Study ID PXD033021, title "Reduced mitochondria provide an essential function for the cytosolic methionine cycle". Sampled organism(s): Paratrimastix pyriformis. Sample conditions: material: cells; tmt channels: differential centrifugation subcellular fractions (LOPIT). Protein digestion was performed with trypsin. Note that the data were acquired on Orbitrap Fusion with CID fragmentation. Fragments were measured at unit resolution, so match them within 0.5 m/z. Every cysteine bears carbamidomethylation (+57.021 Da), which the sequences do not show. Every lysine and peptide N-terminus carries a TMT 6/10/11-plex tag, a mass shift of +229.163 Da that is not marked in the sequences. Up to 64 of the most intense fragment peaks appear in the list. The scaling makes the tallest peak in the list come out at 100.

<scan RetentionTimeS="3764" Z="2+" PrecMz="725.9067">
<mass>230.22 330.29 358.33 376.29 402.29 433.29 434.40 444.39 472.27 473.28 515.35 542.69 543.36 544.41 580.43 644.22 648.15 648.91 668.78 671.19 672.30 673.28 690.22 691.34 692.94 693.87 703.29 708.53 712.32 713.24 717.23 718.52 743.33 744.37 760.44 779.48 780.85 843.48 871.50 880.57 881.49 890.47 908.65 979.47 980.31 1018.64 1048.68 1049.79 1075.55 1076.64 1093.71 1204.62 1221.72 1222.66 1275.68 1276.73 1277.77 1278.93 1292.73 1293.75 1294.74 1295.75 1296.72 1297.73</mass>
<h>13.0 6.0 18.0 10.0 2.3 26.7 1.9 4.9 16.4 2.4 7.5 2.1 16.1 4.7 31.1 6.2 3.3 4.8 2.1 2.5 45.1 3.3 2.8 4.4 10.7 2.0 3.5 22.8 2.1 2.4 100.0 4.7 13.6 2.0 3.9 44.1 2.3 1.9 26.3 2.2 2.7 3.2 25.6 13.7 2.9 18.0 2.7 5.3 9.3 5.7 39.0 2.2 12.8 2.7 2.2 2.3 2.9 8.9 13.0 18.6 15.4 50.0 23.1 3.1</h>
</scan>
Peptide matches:
- QNAEAQFGK | 0.99
Calculated mass: 1449.7982 Da; Precursor error: +0.5 ppm; Backbone bonds with an ion: 8 of 8; Protein: Coiled-coil domain-containing protein (DUF2037) (PAPYR_3287, A0ABQ8UQC3); Protein positions: 168-176; Species: Paratrimastix pyriformis
Fragment annotation: 330.29 -> a1, 358.33 -> b1, 376.29 -> y1, 433.29 -> y2, 434.40 -> y2 13C, 444.39 -> a2, 472.27 -> b2, 473.28 -> b2 13C, 515.35 -> a3, 543.36 -> b3, 544.41 -> b3 13C, 580.43 -> y3, 672.30 -> b4, 673.28 -> b4 13C, 691.34 -> y4-NH3, 708.53 -> y4, 717.23 -> precursor-H2O++, 743.33 -> b5, 744.37 -> b5 13C, 779.48 -> y5, 871.50 -> b6, 890.47 -> y6-H2O, 908.65 -> y6, 979.47 -> y7, 980.31 -> y7 13C, 1018.64 -> b7, 1075.55 -> b8, 1093.71 -> y8